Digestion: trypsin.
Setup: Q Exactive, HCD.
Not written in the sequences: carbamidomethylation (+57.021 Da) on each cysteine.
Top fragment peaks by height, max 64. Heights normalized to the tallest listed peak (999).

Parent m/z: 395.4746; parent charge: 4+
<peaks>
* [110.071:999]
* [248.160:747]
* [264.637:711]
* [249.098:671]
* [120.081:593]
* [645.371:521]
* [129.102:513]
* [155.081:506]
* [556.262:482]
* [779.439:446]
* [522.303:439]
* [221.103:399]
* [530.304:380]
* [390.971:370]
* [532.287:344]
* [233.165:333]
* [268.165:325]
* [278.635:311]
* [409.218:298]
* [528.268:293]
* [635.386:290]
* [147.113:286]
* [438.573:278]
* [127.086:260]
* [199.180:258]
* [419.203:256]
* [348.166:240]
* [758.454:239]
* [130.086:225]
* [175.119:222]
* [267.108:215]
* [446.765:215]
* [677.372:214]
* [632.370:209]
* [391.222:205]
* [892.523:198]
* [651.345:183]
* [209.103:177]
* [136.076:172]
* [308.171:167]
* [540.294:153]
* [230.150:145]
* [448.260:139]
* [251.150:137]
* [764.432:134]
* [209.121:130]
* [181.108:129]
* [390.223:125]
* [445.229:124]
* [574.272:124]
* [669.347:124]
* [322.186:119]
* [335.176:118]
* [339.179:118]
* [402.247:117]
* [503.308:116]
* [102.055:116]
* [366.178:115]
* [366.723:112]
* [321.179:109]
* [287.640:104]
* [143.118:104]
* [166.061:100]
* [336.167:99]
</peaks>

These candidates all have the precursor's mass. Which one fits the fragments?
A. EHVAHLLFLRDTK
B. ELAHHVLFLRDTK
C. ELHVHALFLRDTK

A - EHVAHLLFLRDTK.

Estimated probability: 0.99
Annotated peaks: [(147.11, "y1"), (248.16, "y2"), (632.37, "y5"), (779.44, "y6"), (390.22, "y6++"), (892.52, "y7"), (446.77, "y7++"), (503.31, "y8++"), (267.11, "b2"), (366.18, "b3"), (574.27, "b5"), (287.64, "b5++"), (129.10, "y1-H2O"), (130.09, "y1-NH3"), (230.15, "y2-H2O"), (249.10, "b2-H2O"), (348.17, "b3-H2O"), (419.20, "b4-H2O"), (556.26, "b5-H2O"), (278.64, "b5-H2O++"), (669.35, "b6-H2O"), (335.18, "b6-H2O++"), (102.06, "a1"), (390.97, "p-H2O++++"), (181.11, "AH-CO internal"), (209.10, "AH internal"), (251.15, "HL internal"), (308.17, "HVA internal"), (322.19, "AHL internal"), (445.23, "HVAH internal"), (532.29, "FLRD internal"), (110.07, "immonium H"), (120.08, "immonium F"), (391.22, "p-H2O++++ 13C")]